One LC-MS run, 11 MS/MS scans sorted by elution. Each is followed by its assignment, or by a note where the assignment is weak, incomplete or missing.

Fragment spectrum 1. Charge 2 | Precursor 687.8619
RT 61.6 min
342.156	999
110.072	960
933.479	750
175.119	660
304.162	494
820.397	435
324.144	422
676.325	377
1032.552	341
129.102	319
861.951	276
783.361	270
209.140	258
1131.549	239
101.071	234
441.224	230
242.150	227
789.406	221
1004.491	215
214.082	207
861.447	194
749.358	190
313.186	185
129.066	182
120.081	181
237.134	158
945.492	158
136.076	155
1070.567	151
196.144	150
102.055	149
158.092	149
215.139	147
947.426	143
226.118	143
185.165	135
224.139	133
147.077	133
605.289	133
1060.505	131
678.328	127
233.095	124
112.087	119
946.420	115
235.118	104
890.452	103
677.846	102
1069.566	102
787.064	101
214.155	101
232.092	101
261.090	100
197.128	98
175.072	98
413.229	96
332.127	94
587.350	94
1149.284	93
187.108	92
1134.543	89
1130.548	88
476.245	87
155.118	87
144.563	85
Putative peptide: GFHVIAAC(+57.02)LTER picked at isotope +1
Est. probability: 0.90
Explained intensity: 52%; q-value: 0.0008; Protein: Retinol dehydrogenase 1 (rdh1, A0A8C4IL34); Residues: 103-114; Order not shown by the fragments: G1-H3, C8-T10
Assigned peaks: 102.055 = immonium E, 110.072 = immonium H, 112.087 = immonium R-NH3, 120.081 = immonium F, 158.092 = y1-NH3, 175.119 = y1, 197.128 = internal LT-H2O, 209.140 = internal HV-CO, 215.139 = internal LT, 237.134 = internal HV, 304.162 = y2, 324.144 = b3-H2O, 342.156 = b3, 413.229 = a4, 441.224 = b4, 476.245 = b9-H2O 2+, 678.328 = y5, 749.358 = y6, 820.397 = y7, 933.479 = y8, 1032.552 = y9

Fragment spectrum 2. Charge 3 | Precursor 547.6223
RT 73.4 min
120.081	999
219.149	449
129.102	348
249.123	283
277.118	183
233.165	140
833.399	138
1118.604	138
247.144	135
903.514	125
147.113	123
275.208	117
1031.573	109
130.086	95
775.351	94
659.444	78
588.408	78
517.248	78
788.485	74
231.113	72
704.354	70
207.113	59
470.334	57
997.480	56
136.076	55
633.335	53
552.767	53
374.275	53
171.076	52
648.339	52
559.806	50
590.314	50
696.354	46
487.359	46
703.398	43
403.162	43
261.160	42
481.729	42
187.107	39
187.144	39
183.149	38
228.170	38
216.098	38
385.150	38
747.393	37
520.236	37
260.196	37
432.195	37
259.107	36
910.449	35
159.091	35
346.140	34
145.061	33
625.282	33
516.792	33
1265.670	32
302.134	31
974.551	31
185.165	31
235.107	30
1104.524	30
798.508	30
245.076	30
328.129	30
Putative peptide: VFEFSGADEATLVKK
Est. probability: 0.75
Assigned peaks: 120.081 = immonium F, 129.102 = y1-H2O, 130.086 = y1-NH3, 145.061 = internal SG, 147.113 = y1, 207.113 = internal FS-CO, 216.098 = internal SGA, 219.149 = a2, 228.170 = internal VK, 235.107 = internal FS, 245.076 = internal DE, 247.144 = b2, 249.123 = internal FE-CO, 259.107 = internal FE-H2O, 275.208 = y2, 277.118 = internal FE, 302.134 = internal EAT, 374.275 = y3, 470.334 = y4-NH3, 487.359 = y4, 559.806 = y11 2+, 588.408 = y5, 633.335 = y12 2+, 659.444 = y6, 788.485 = y7, 903.514 = y8, 974.551 = y9, 1031.573 = y10, 1118.604 = y11, 1265.670 = y12

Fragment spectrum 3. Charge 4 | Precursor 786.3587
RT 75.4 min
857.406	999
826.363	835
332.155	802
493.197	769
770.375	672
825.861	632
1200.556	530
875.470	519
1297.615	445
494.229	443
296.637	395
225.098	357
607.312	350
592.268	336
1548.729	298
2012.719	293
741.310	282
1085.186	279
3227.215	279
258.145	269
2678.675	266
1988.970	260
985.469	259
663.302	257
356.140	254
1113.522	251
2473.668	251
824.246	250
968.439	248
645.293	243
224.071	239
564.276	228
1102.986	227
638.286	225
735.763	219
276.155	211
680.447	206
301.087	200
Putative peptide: HSMHVAMADEAYHIGPPPSQQSYLSMEK picked at isotope +1
Est. probability: 0.99
Explained intensity: 70%; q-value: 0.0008; Protein: Methylcrotonoyl-CoA carboxylase subunit alpha, mitochondrial (mccc1, A0A8C4HP82); Residues: 79-106; Order not shown by the fragments: H1-S2, M7-I14, S25-M26, E27-K28
Assigned peaks: 225.098 = b2, 258.145 = y2-H2O, 276.155 = y2, 296.637 = b5 2+, 332.155 = b6 2+, 356.140 = b3, 493.197 = b4, 494.229 = y4, 592.268 = b5, 607.312 = y5, 645.293 = b6-H2O, 663.302 = b6, 770.375 = y6, 825.861 = b15 2+, 826.363 = b15 2+ M+1, 857.406 = y7, 968.439 = y8-NH3, 985.469 = y8, 1113.522 = y9, 1200.556 = y10, 1297.615 = y11, 1548.729 = y14

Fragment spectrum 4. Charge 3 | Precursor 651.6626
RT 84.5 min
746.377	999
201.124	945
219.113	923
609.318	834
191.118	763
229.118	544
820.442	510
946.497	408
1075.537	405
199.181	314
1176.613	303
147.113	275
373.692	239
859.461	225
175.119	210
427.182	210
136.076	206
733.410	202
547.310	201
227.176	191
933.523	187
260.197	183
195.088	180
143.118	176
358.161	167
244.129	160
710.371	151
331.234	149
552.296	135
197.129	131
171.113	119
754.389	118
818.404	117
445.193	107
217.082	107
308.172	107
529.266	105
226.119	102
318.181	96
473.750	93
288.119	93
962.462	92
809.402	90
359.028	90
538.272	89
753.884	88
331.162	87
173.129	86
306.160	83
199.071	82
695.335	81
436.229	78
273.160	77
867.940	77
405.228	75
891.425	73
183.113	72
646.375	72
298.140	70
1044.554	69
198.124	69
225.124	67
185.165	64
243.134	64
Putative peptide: FAVESN(+0.98)KDQLSSVSEALK
Est. probability: 0.95
Explained intensity: 36%; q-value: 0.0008; Protein: C-type lectin domain-containing protein (LOC127359033, A0A8P4KMY6); Residues: 96-113; Order not shown by the fragments: F1-A2, N6-K7, D8-Q9, S14-E15
Assigned peaks: 147.113 = y1, 191.118 = a2, 219.113 = b2, 260.197 = y2, 288.119 = internal SEA, 318.181 = b3, 331.162 = internal SN(+0.98)K, 331.234 = y3, 547.310 = y5, 646.375 = y6, 695.335 = b13-NH3 2+, 710.371 = y13 2+, 733.410 = y7, 753.884 = y14 2+, 754.389 = y14 2+ M+1, 809.402 = y15-H2O 2+, 818.404 = y15 2+, 820.442 = y8, 867.940 = y16 2+, 933.523 = y9, 1044.554 = y10-NH3, 1176.613 = y11

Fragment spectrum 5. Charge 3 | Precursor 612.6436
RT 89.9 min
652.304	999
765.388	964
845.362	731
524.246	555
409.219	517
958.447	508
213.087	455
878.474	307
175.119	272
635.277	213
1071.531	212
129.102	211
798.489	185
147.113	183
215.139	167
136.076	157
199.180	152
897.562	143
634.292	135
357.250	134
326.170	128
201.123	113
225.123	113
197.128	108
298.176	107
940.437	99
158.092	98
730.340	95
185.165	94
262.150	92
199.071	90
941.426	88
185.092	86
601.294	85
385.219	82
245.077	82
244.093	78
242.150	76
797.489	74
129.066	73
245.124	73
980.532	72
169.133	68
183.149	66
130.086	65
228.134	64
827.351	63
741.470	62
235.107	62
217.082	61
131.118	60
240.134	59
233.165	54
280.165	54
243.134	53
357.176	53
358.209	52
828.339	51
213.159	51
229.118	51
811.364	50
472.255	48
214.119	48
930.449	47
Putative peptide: KQQSEEDLLLQDFSR
Est. probability: 0.99
Explained intensity: 68%; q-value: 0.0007; Protein: Translocon-associated protein subunit gamma (ssr3, A0A8P4KH54); Residues: 8-22; Order not shown by the fragments: K1-Q3
Assigned peaks: 158.092 = y1-NH3, 175.119 = y1, 199.071 = internal SE-H2O, 201.123 = internal DL-CO, 217.082 = internal SE, 229.118 = internal DL, 235.107 = internal FS, 240.134 = b2-NH3, 242.150 = internal LQ, 244.093 = internal QD, 245.077 = internal ED, 245.124 = y2-NH3, 262.150 = y2, 357.176 = internal LQD, 385.219 = b3, 409.219 = y3, 472.255 = b4, 524.246 = y4, 601.294 = b5, 634.292 = y5-H2O, 635.277 = y5-NH3, 652.304 = y5, 730.340 = b6, 765.388 = y6, 827.351 = b7-H2O, 828.339 = b7-NH3, 845.362 = b7, 878.474 = y7, 930.449 = a8, 940.437 = b8-H2O, 941.426 = b8-NH3, 958.447 = b8, 1071.531 = b9

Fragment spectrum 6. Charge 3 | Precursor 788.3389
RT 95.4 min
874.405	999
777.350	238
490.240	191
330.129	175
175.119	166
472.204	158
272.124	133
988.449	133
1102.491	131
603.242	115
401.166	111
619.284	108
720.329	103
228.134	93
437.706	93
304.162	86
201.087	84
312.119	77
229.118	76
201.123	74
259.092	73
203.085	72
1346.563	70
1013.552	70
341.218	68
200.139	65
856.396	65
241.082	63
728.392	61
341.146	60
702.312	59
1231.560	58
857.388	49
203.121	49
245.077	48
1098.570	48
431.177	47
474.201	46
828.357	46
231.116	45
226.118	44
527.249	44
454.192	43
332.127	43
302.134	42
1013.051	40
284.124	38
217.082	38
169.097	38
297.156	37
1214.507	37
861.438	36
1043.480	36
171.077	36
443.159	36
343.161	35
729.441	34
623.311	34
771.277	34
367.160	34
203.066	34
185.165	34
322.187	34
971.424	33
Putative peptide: AAEEAMVSDLDENNPGTEWER
Est. probability: 0.99
Explained intensity: 78%; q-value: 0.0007; Protein: Clathrin light chain (clta, A0A8C4GHV0); Residues: 165-185; Order not shown by the fragments: A1-E3, S8-L10, D11-E12
Assigned peaks: 175.119 = y1, 201.087 = internal AE, 201.123 = internal DL-CO, 203.066 = internal SD, 203.085 = internal AM, 203.121 = internal MV-CO, 217.082 = internal DE-CO, 229.118 = internal DL, 231.116 = internal MV, 241.082 = internal EE-H2O, 245.077 = internal DE, 259.092 = internal EE, 272.124 = b3, 284.124 = internal VSD-H2O, 302.134 = internal VSD, 304.162 = y2, 312.119 = internal AEE-H2O, 330.129 = internal AEE, 332.127 = internal EAM, 401.166 = b4, 431.177 = internal SDLD, 437.706 = y7 2+, 454.192 = b5-H2O, 472.204 = b5, 474.201 = internal GTEW, 490.240 = y3, 603.242 = b6, 619.284 = y4, 702.312 = b7, 720.329 = y5, 777.350 = y6, 856.396 = y7-H2O, 874.405 = y7, 971.424 = y8-NH3, 988.449 = y8, 1102.491 = y9, 1214.507 = y10-NH3, 1346.563 = y11

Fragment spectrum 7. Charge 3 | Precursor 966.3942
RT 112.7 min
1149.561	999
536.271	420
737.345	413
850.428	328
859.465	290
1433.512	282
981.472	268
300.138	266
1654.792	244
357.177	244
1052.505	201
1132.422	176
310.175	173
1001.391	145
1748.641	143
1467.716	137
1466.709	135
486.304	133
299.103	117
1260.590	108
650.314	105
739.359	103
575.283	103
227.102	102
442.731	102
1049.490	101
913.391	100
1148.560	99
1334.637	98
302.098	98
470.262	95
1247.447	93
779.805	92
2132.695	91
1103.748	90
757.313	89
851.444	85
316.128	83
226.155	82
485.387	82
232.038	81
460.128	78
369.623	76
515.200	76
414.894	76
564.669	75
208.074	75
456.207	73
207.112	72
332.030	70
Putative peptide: KPDDWDEDMDGEWEPAMISNPEYK
Est. probability: 0.90
Explained intensity: 60%; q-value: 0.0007; Order not shown by the fragments: K1-P2, W5-D6, E7-D8, G11-E12, W13-E14, P21-E22, Y23-K24
Assigned peaks: 226.155 = b2, 227.102 = internal EP, 300.138 = internal PAM, 302.098 = internal DGE, 310.175 = y2, 316.128 = internal EW, 456.207 = b4, 536.271 = y4, 575.283 = y10 2+, 650.314 = y5, 737.345 = y6, 757.313 = b6, 850.428 = y7, 981.472 = y8, 1001.391 = b8, 1052.505 = y9, 1132.422 = b9, 1149.561 = y10, 1247.447 = b10, 1260.590 = y11-H2O, 1433.512 = b12, 1748.641 = b14

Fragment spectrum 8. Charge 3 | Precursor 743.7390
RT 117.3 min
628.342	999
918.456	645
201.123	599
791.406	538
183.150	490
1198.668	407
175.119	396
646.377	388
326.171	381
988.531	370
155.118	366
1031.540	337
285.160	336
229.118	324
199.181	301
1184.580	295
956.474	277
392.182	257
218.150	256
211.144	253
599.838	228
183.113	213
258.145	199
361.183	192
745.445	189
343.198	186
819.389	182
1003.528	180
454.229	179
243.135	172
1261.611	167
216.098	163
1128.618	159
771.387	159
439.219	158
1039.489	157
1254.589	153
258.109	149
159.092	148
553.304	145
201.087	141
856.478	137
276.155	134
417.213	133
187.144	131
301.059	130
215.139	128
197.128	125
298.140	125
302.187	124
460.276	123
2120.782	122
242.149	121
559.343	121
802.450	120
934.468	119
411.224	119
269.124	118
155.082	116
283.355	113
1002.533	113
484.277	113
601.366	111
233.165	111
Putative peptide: IFGEKDEVIPLDQVSVLEAK
Est. probability: 0.90
Explained intensity: 32%; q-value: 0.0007; Order not shown by the fragments: I1-E7, P10-L11, D12-Q13, L17-E18, A19-K20
Assigned peaks: 201.123 = y2-NH3, 218.150 = y2, 233.165 = a2, 326.171 = internal PLD, 454.229 = internal PLDQ, 460.276 = y4, 559.343 = y5, 599.838 = y11 2+, 646.377 = y6, 745.445 = y7, 819.389 = b7, 856.478 = y8-NH3, 918.456 = b8, 988.531 = y9, 1031.540 = b9, 1198.668 = y11

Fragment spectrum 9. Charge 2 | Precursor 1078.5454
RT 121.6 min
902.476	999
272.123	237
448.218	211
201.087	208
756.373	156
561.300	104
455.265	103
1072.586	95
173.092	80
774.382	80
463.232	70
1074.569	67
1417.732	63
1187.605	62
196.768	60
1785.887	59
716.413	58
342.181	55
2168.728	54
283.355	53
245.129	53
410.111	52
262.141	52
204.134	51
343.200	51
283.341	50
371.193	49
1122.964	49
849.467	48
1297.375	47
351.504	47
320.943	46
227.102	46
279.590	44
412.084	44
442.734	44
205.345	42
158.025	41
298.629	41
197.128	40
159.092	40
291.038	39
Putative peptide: AEAVNGPTTQDGLPPFIWDK
Est. probability: 0.90
Explained intensity: 67%; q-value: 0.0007; Protein: Phospholipase B-like (plbd1a, A0A8C4EM23); Residues: 492-511; Order not shown by the fragments: A1-E2, N5-Q10, G12-L13, P14-F16, D19-K20
Assigned peaks: 159.092 = immonium W, 173.092 = a2, 201.087 = b2, 245.129 = internal PF, 262.141 = y2, 272.123 = b3, 342.181 = internal PPF, 343.200 = a4, 371.193 = b4, 448.218 = y3, 455.265 = internal LPPF, 561.300 = y4, 756.373 = internal PPFIWD, 902.476 = y7, 1072.586 = y9, 1187.605 = y10, 1785.887 = y16

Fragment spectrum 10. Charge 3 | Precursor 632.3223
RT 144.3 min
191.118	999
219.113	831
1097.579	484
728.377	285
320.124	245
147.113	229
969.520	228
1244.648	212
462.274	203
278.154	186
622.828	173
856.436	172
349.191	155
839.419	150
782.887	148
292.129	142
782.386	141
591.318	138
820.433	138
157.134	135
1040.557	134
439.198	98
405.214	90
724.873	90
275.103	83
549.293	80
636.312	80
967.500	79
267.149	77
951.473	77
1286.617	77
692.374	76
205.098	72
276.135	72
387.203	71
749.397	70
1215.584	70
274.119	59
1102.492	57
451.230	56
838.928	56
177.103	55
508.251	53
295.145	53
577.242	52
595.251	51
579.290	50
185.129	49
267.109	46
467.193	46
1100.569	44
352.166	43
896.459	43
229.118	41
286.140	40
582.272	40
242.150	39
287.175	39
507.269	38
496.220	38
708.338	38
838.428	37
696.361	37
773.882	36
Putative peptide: FALN(+0.98)GFFGALQHELAMK
Est. probability: 0.99
Explained intensity: 77%; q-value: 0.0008; Protein: Hydroxysteroid (11-beta) dehydrogenase 1-like a (hsd11b1la, A0A8P4G5W3); Residues: 187-203; Order not shown by the fragments: F1-A2
Assigned peaks: 147.113 = y1, 157.134 = internal AL-CO, 177.103 = internal GF-CO, 185.129 = internal AL, 191.118 = a2, 205.098 = internal GF, 219.113 = b2, 229.118 = internal LN(+0.98), 242.150 = internal LQ, 267.109 = internal HE, 267.149 = internal FF-CO, 276.135 = internal FGA, 278.154 = y2, 286.140 = internal LN(+0.98)G, 295.145 = internal FF, 320.124 = internal N(+0.98)GF, 349.191 = y3, 352.166 = internal GFF, 451.230 = internal HELA, 462.274 = y4, 467.193 = internal N(+0.98)GFF, 508.251 = internal LQHE, 549.293 = y10 2+, 591.318 = y5, 622.828 = y11 2+, 696.361 = y12 2+, 708.338 = b13-H2O 2+, 724.873 = y13 2+, 728.377 = y6, 773.882 = b14 2+, 782.386 = y14 2+, 782.887 = y14 2+ M+1, 838.428 = y7-H2O, 838.928 = y15 2+, 856.436 = y7, 969.520 = y8, 1040.557 = y9, 1097.579 = y10, 1244.648 = y11

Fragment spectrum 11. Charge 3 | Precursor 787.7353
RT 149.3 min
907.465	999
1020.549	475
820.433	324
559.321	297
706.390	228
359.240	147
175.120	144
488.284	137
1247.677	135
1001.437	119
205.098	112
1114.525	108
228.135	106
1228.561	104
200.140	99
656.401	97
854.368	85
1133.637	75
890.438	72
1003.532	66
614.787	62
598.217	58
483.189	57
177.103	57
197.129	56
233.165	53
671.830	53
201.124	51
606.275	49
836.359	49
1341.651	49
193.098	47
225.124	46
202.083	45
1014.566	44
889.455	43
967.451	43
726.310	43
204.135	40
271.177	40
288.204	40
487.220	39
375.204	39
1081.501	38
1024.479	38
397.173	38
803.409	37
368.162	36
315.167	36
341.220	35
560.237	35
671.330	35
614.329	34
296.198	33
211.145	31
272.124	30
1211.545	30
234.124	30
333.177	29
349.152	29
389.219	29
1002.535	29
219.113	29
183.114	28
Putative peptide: FGYDDKQFLNLLSNFAEALR
Est. probability: 0.75
Assigned peaks: 175.120 = y1, 177.103 = a2, 183.114 = internal LS-H2O, 200.140 = internal LN-CO, 201.124 = internal LS, 202.083 = internal SN, 205.098 = b2, 219.113 = internal FA, 228.135 = internal LN, 271.177 = y2-NH3, 272.124 = internal AEA, 288.204 = y2, 315.167 = internal LSN, 341.220 = internal LNL, 349.152 = internal SNF, 359.240 = y3, 368.162 = b3, 375.204 = internal FLN, 389.219 = internal QFL, 483.189 = b4, 488.284 = y4, 559.321 = y5, 598.217 = b5, 606.275 = b10-NH3 2+, 614.787 = b10 2+, 671.330 = b11 2+, 671.830 = b11 2+ M+1, 706.390 = y6, 726.310 = b6, 803.409 = y7-NH3, 820.433 = y7, 836.359 = b7-H2O, 854.368 = b7, 889.455 = y8-H2O, 890.438 = y8-NH3, 907.465 = y8, 1001.437 = b8, 1002.535 = y9-H2O, 1003.532 = y9-NH3, 1020.549 = y9, 1114.525 = b9, 1133.637 = y10, 1211.545 = b10-NH3, 1228.561 = b10, 1247.677 = y11, 1341.651 = b11

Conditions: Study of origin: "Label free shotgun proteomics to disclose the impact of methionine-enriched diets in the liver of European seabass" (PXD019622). The sample is from Dicentrarchus labrax. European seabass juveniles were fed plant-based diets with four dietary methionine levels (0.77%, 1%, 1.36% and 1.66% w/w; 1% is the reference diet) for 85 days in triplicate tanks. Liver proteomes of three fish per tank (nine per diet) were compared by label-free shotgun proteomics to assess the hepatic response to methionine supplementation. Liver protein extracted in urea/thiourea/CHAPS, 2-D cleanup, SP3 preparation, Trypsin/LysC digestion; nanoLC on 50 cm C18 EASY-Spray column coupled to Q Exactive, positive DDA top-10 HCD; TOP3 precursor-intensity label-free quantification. Conditions of this sample: material: liver; time: 85 days of feeding. Digestion: trypsin. The data come from Q Exactive.